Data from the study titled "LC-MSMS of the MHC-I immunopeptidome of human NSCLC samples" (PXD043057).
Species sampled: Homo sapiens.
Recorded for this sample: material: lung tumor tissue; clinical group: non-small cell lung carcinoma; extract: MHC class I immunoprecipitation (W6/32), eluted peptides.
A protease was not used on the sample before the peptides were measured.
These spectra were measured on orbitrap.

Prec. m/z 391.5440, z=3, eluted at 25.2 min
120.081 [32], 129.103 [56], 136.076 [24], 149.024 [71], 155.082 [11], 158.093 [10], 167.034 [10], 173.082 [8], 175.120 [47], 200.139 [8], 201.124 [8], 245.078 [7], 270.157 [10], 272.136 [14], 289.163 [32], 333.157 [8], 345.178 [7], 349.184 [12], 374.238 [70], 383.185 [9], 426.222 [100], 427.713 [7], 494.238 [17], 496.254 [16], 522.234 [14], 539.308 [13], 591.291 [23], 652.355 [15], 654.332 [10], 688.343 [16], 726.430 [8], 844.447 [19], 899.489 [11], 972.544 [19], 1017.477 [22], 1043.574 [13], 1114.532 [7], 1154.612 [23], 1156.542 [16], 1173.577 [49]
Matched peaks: 175.120 -> y1; 120.081 -> immonium F; 591.291 -> y5; 844.447 -> y7; 972.544 -> y8; 494.238 -> y4; 688.343 -> y6; 272.136 -> y2-H2O; 1043.574 -> y9; 158.093 -> y1-NH3
Best hit: EAKRPPGFDR
Match probability: 99%
Elemental formula: C51H81N17O15 | Calculated monoisotopic mass: 1171.6098 Da | Error: +0.3 ppm | Share of listed intensity explained: 24% | Residues whose order the peaks leave open: G7-D9